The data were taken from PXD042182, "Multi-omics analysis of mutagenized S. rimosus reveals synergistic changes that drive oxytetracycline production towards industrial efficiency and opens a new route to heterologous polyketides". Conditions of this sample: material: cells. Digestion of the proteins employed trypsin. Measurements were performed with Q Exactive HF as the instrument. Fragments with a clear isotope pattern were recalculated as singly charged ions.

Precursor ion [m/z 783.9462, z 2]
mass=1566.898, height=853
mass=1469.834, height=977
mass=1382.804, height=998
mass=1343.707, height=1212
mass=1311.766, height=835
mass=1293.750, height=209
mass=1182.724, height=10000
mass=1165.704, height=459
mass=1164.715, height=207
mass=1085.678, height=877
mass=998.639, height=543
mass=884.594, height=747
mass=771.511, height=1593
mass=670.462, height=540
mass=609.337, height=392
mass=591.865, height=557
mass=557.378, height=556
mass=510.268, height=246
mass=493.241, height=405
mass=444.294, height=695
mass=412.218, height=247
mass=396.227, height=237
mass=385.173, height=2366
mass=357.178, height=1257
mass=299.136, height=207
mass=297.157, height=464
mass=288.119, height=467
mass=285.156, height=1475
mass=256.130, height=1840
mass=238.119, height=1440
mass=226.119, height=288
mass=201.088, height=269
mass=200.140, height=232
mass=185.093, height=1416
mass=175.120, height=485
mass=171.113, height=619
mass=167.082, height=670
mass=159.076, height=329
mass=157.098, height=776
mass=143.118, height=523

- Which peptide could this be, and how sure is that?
  PSAEPSNLTLLGLVR
Probability: 99%

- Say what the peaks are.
  int LG-CO at 143.12, a2 at 157.10, int SA at 159.08, b2-H2O at 167.08, int LG at 171.11, y1 at 175.12, b2 at 185.09, int AE at 201.09, b3-H2O at 238.12, b3 at 256.13, int SAE at 288.12, int PSN at 299.14, a4 at 357.18, b4 at 385.17, int PSNL at 412.22, y4 at 444.29, y5 at 557.38, y11++ at 591.87, y6 at 670.46, y7 at 771.51, y8 at 884.59, y9 at 998.64, y10 at 1085.68, y11-H2O at 1164.72, y11-NH3 at 1165.70, y11 at 1182.72, y12-H2O at 1293.75, y12 at 1311.77, y13 at 1382.80, y14 at 1469.83, precursor at 1566.90

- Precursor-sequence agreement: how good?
  +0.1 ppm, based on a calculated m/z of 783.9461.

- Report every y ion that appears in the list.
  y1, y4, y5, y6, y7, y8, y9, y10, y11, y12, y13 and y14.